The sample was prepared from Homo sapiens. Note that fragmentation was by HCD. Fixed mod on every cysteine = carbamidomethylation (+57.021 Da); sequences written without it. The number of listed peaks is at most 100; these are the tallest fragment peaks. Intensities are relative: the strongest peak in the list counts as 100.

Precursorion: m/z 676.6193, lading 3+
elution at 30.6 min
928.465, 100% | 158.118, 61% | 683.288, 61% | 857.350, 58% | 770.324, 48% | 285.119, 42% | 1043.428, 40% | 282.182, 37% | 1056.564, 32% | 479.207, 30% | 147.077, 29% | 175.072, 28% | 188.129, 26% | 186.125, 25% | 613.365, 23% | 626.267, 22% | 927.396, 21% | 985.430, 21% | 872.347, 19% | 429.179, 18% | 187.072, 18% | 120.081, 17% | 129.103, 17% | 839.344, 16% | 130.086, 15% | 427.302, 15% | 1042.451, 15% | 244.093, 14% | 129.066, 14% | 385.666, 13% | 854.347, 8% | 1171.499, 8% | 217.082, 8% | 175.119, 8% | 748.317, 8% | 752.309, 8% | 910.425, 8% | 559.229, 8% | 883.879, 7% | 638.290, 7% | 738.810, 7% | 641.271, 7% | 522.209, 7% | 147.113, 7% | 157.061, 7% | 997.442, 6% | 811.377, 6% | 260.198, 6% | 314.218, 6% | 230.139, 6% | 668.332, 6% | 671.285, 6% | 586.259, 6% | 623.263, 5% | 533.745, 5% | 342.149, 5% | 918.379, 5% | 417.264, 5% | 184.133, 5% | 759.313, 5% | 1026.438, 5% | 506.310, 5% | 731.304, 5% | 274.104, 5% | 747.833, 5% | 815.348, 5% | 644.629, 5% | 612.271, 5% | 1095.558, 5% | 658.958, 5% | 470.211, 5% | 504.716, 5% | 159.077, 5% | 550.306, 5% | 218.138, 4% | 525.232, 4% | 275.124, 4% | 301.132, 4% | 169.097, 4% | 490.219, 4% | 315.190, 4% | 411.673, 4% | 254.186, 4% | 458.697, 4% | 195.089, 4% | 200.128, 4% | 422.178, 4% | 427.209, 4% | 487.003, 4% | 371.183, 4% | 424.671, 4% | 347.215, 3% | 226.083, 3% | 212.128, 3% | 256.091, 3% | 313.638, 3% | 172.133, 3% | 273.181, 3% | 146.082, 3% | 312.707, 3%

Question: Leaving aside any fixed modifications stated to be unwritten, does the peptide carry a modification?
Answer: No modification to report.

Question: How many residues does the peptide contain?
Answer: A total of 21 residues.

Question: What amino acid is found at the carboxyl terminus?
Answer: Glutamate, E.

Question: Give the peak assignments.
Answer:
y2 +HE: 285.119
y3 +H: 422.178
y4 +G: 479.207
y5 +F: 626.267
y5^2: 313.638
y6 +G: 683.288
y6^2: 342.149
y7 +S: 770.324
y7^2: 385.666
y8 +S: 857.350
y8^2: 429.179
y10 +GE: 1043.428
y10^2: 522.209
y15^2: 747.833
y18^2 +SGQ: 883.879
y19^2 +S: 927.396
b2 +SS: 175.072
b7: 671.285
b10 +GSG: 872.347
b11 +L: 985.430
b12 +G: 1042.451
b13 +E: 1171.499
b13^2: 586.259
y7-H2O: 752.309
y8-H2O: 839.344
y15-H2O^2: 738.810
y19-H2O^2: 918.379
b2-H2O: 157.061
b3-H2O: 244.093
b10-H2O: 854.347
a2: 147.077
internal GE-CO: 159.077
internal GE: 187.072
internal HG: 195.089
internal ES: 217.082
internal GES-H2O: 256.091
internal GES: 274.104
internal HH: 275.124
immonium F: 120.081

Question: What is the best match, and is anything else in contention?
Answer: SSSSGQHGSGLGESSGFGHHE
Match confidence: firm

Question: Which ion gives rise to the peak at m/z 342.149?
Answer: At m/z 342.149 the ion is y6^2, which denotes the last 6 residues (GFGHHE), charge 2+.

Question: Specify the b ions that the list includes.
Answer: b2, b7, b10, b11, b12 and b13.

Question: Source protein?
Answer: Hornerin (HRNR, Q86YZ3), residues 1151 to 1171.